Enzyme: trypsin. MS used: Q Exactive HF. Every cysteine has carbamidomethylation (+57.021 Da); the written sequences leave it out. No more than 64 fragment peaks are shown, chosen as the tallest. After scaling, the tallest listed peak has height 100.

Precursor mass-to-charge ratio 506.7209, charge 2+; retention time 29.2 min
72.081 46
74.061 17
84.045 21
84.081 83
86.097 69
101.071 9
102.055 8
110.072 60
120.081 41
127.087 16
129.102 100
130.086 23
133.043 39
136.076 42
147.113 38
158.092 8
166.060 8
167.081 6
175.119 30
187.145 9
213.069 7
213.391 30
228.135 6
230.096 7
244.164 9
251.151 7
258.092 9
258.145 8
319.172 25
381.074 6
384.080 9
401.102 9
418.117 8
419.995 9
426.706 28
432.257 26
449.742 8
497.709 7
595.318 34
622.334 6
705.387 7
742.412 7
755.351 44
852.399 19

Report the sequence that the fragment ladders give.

Precursor m/z 506.7209 at 2+ works out to 1011.427 Da neutral mass.

y-ion ladder, read starting at the C-terminus, from H2O plus a proton (19.018):
y1 175.119: +156.101 = R
y3 319.172: +144.053 = possibly G + S (order not shown)
y4 432.257: +113.085 = L/I
y5 595.318: +163.061 = Y
y6 755.351: +160.033 = C(+57.02)
y7 852.399: +97.048 = P
Last y -> MH+ (whole peptide): 160.04 = C(+57.02)

b series, read from the N-terminus, starting from a proton (1.007):
b2 258.092: +257.085 = possibly C(+57.02) + P, or E + Q (order not shown)
b3 418.117: +160.025 = C(+57.02)

From these steps alone: CPCYL[144.053]R. L stands for leucine or isoleucine, which have the same mass.

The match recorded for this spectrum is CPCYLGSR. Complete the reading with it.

The gap of 144.053 is GS, calculated 144.053.
Whole peptide: calculated 1011.427 Da, measured 1011.427.

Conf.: 99%
Ion assignments: 86.097 [imm L/I], 755.351 [y6+], 136.076 [imm Y], 133.043 [a1+], 595.318 [y5+], 175.119 [y1+], 426.706 [y7++], 432.257 [y4+], 319.172 [y3+], 852.399 [y7+], 258.092 [b2+], 418.117 [b3+], 158.092 [y1-NH3+], 258.145 [int. LGS], 230.096 [a2+]